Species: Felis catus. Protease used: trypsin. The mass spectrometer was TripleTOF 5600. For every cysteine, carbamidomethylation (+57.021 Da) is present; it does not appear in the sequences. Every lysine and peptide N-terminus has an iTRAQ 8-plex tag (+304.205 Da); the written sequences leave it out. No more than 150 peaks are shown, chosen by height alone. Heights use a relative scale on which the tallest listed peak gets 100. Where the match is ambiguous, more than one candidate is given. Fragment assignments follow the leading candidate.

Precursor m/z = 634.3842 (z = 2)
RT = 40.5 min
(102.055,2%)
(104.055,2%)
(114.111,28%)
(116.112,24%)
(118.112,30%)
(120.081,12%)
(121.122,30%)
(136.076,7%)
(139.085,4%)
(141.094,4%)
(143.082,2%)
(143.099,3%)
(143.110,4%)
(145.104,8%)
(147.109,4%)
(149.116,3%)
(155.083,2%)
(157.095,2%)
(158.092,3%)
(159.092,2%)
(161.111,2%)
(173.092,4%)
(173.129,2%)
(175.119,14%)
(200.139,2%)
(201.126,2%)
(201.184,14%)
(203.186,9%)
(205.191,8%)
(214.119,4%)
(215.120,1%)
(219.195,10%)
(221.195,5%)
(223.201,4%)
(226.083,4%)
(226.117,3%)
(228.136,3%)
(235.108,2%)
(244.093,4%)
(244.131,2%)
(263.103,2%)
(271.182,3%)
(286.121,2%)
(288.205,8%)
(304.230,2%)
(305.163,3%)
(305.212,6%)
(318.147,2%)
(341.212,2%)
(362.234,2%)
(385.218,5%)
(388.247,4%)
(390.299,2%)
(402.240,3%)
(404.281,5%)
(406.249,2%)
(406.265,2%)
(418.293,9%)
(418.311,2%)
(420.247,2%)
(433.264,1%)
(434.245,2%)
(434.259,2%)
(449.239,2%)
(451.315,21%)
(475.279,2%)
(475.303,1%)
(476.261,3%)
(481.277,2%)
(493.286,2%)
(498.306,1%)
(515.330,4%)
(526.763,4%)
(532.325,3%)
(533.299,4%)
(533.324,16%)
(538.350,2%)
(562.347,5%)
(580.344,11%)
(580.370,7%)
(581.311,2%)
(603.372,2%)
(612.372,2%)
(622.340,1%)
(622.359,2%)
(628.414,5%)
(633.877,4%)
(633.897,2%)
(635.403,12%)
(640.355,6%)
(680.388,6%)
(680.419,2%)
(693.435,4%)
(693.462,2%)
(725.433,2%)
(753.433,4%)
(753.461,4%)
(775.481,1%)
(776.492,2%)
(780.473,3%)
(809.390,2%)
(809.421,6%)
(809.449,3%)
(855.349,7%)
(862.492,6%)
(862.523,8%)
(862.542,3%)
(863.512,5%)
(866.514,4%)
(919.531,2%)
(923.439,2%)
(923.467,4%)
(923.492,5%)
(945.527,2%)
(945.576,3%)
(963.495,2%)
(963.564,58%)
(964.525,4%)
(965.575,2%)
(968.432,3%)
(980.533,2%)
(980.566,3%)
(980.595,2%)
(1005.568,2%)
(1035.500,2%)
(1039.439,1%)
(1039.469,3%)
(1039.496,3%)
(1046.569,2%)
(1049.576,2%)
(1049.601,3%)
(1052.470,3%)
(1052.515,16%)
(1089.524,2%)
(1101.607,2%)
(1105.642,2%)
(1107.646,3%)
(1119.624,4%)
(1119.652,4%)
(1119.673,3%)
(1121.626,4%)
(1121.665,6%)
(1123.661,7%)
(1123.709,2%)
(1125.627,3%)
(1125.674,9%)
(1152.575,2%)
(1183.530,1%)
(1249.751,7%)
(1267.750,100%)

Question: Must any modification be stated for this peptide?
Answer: None.

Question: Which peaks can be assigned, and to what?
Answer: y(1) +R (175.119), y(2) +L (288.205), y(3) +N (402.240), y(4) +L (515.330), y(5) +L (628.414), y(6) +F (775.481), y(6)++ (388.247), y(7) +S (862.523), b(1) +T (406.265), b(2) +S (493.286), b(3) +F (640.355), b(4) +L (753.433), b(5) +L (866.514), b(6) +N (980.566), y(1)-NH3 (158.092), y(3)-NH3 (385.218), y(4)-NH3 (498.306), b(2)-H2O (475.279), b(3)-H2O (622.340), b(6)-NH3 (963.564), a(3) (612.372), intact tag (305.212), reporter ion (114.111), reporter ion (116.112), reporter ion (118.112), reporter ion (121.122)

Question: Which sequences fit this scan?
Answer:
* TSFLLNLR (confidence 99%)